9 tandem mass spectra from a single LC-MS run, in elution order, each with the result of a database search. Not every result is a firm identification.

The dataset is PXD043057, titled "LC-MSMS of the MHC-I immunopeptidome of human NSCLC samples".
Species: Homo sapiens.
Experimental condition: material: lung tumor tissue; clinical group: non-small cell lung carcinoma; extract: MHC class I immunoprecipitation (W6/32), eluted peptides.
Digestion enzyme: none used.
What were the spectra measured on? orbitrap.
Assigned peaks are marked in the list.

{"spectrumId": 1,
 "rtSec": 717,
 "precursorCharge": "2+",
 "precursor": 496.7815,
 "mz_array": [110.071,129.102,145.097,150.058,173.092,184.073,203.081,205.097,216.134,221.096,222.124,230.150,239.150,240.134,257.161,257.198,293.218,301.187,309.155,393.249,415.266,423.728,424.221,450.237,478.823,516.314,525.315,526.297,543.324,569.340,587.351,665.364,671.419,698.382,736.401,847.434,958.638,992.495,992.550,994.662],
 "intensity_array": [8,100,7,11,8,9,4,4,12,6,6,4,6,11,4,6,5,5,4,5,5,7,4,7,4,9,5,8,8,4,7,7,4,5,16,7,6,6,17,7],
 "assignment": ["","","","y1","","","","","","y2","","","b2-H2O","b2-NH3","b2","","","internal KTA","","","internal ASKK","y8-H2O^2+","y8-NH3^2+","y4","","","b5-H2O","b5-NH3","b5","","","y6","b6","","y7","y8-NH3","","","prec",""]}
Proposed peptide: KQASKKTAM, probability 0.99
Calculated mass: 991.5485 Da; Source protein: Large ribosomal subunit protein eL24 (RPL24, P83731); Taxon: Homo sapiens

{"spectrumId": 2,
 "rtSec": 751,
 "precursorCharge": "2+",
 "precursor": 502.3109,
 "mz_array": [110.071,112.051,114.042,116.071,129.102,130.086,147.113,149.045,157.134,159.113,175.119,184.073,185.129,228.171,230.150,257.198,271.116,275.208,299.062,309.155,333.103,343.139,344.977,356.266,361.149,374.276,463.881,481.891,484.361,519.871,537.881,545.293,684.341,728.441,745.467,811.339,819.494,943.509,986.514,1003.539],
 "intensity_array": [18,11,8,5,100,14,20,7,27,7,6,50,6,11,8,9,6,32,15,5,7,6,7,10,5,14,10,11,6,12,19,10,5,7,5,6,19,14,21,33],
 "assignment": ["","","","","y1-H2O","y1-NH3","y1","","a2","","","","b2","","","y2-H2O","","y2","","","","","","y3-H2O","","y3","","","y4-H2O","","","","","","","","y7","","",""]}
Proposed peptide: AISETKVKK, probability 0.99
Calculated mass: 1002.6073 Da; Source protein: Mediator of RNA polymerase II transcription subunit 12 (MED12, Q93074); Taxon: Homo sapiens

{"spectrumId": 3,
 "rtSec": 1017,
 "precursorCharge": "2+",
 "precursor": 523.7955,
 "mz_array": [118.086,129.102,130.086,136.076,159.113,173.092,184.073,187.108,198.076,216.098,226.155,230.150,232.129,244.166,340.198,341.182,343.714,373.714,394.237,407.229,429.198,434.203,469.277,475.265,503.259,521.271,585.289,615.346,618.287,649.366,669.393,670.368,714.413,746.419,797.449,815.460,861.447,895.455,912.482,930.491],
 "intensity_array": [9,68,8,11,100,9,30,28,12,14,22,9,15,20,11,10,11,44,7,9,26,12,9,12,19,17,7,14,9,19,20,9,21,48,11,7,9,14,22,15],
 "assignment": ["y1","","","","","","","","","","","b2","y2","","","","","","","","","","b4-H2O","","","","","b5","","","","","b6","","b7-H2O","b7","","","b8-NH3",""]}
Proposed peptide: KTKEQVTNV, probability 0.99
Calculated mass: 1045.5768 Da; Source protein: Alpha-synuclein (SNCA, P37840); Taxon: Homo sapiens
Probable co-eluting peptide: SVDPKNYPK [z=2] - b2 187.108, y2 244.166, y3 407.229, y4 521.271, y5 649.366, y6 746.419, y7 861.447

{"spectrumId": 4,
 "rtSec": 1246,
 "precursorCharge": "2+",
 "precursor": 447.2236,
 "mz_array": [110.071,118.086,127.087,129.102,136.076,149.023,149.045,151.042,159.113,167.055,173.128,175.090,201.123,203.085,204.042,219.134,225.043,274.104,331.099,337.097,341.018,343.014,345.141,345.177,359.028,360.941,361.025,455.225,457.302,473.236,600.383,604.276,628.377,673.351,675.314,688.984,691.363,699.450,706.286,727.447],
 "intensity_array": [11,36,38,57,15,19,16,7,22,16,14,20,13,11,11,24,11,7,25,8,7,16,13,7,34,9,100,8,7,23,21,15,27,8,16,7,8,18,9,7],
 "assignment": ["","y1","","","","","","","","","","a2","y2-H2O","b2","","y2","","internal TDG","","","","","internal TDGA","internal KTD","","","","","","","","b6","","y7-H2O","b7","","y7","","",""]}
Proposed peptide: AMKTDGATV, probability 0.99
Calculated mass: 892.4324 Da; Source protein: Sterol regulatory element-binding protein 1 (SREBF1, P36956); Taxon: Homo sapiens

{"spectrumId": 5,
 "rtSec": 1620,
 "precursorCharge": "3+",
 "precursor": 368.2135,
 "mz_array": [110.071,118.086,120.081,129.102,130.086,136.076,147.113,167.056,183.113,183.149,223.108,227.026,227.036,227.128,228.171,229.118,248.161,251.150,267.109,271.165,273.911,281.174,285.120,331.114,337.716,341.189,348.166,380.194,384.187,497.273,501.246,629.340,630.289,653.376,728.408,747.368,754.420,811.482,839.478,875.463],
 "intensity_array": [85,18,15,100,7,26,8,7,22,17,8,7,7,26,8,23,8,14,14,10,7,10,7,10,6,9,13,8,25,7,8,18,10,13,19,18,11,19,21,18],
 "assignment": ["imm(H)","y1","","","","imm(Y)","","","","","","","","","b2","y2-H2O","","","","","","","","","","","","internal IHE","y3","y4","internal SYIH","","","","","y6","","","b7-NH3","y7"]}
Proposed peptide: KVKSYIHEV, probability 0.99
Calculated mass: 1101.6182 Da; Source protein: Unconventional myosin-Id (MYO1D, O94832); Taxon: Homo sapiens

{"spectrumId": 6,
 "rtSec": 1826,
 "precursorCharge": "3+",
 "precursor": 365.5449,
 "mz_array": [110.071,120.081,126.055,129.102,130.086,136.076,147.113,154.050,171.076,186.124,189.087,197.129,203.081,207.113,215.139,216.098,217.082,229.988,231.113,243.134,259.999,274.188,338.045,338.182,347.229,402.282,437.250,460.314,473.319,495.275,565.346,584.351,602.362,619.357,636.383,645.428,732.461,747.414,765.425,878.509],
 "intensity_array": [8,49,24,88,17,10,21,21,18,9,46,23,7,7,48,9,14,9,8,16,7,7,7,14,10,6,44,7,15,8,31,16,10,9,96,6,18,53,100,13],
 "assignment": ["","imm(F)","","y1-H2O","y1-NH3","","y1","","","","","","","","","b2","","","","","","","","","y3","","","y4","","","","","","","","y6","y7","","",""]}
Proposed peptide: SQFSGKITVK, probability 0.90
Calculated mass: 1093.6132 Da; Source protein: Transmembrane protein 131 (TMEM131, Q92545); Taxon: Homo sapiens
Probable co-eluting peptide: SEIEAKVRY [z=3] - b2 217.082, y2 338.182, y3 437.250, y4 565.346, y5 636.383, y6 765.425, y7 878.509

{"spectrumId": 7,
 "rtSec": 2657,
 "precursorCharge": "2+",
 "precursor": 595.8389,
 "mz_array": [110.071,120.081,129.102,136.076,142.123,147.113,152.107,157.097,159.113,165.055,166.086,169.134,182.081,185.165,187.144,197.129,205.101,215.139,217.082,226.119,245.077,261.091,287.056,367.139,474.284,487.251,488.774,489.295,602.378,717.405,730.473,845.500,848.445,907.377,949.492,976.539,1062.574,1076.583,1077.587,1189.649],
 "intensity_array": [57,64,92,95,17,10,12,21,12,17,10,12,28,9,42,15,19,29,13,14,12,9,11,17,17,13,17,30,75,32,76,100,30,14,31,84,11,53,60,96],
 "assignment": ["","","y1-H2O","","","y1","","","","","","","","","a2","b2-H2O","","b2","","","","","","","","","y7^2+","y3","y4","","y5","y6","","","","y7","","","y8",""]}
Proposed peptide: LTMDKLWRK, probability 0.99
Calculated mass: 1189.6641 Da; Source protein: SUMO-activating enzyme subunit 2 (UBA2, Q9UBT2); Taxon: Homo sapiens

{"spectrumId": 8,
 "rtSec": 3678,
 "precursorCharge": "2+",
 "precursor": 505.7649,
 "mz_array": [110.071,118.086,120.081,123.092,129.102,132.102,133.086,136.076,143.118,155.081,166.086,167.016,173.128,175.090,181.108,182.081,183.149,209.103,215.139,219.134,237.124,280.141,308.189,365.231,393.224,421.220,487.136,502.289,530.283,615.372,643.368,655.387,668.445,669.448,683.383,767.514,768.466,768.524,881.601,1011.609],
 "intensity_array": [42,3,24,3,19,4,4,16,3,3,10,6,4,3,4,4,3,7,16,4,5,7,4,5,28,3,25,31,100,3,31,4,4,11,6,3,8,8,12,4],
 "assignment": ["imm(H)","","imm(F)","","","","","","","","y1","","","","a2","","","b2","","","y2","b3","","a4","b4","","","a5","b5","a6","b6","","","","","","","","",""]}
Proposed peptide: HAALHLMAF, probability 0.99
Calculated mass: 1009.5168 Da; Source protein: Lysosomal membrane ascorbate-dependent ferrireductase CYB561A3 (CYB561A3, Q8NBI2); Taxon: Homo sapiens

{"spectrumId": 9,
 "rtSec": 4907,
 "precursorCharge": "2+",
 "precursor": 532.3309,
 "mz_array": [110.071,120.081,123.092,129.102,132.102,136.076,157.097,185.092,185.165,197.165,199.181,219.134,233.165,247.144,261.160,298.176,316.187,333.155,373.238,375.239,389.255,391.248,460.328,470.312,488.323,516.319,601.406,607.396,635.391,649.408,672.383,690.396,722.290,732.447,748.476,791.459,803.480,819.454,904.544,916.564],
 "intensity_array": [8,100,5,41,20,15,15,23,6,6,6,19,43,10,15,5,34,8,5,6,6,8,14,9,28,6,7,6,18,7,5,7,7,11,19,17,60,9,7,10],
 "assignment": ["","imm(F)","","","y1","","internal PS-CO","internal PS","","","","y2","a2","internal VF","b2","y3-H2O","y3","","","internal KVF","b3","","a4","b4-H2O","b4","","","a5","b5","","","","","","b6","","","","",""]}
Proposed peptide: FLKVFIPSL, probability 0.65 / FLKVFLPSL, probability 0.35
The sequence fits with Ile and with Leu.